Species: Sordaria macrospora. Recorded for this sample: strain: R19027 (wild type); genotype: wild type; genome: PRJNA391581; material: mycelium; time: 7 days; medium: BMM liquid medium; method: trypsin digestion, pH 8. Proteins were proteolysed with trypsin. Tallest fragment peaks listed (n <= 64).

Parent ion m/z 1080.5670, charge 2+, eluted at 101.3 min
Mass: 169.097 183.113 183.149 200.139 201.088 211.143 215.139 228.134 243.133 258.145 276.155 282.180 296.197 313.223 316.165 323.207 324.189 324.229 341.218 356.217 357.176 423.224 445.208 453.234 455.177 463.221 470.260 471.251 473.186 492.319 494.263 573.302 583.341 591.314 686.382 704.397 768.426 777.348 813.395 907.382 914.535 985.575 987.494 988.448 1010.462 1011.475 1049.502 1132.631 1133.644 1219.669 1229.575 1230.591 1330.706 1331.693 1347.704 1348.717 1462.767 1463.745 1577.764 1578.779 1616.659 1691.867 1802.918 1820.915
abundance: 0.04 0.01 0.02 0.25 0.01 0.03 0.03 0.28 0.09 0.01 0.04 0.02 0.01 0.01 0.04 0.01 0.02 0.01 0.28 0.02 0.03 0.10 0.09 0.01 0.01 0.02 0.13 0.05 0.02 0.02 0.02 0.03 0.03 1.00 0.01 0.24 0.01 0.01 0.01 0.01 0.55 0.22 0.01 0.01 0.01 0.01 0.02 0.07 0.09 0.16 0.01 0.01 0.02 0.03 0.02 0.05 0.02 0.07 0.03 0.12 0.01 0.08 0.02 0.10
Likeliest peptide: NLIELDDQSFAPILPAFEK
Chance of being right: 99%
Other contenders: none close
Elemental formula: C100H154N22O31
Explained intensity: 84%
Taxon: Sordaria macrospora
Measured neutral mass: 2159.119 Da
Marked peaks: y(2) 276.155; y(3) 423.224; y(4) 494.263; y(5) 591.314; y(6) 704.397; y(8) 914.535; y(9) 985.575; y(10) 1132.631; y(11) 1219.669; y(13) 1462.767; b(2) 228.134; b(3) 341.218; b(4) 470.260; b(5) 583.341; b(7) 813.395; y(2)-H2O 258.145; y(5)-H2O 573.302; y(6)-H2O 686.382; y(12)-NH3 1330.706; b(3)-H2O 323.207; b(3)-NH3 324.189; b(4)-NH3 453.234; b(11)-NH3 1229.575; a(2) 200.139; a(3) 313.223; internal-AP 169.097; internal-PI-CO 183.149; internal-PI 211.143; internal-IE-CO 215.139; internal-IE 243.133; internal-API 282.180; internal-FAP 316.165; internal-PIL 324.229; internal-LIE 356.217; internal-PAFE 445.208; internal-ELDD 473.186; internal-PILPA 492.319; y(10) isotope 1133.644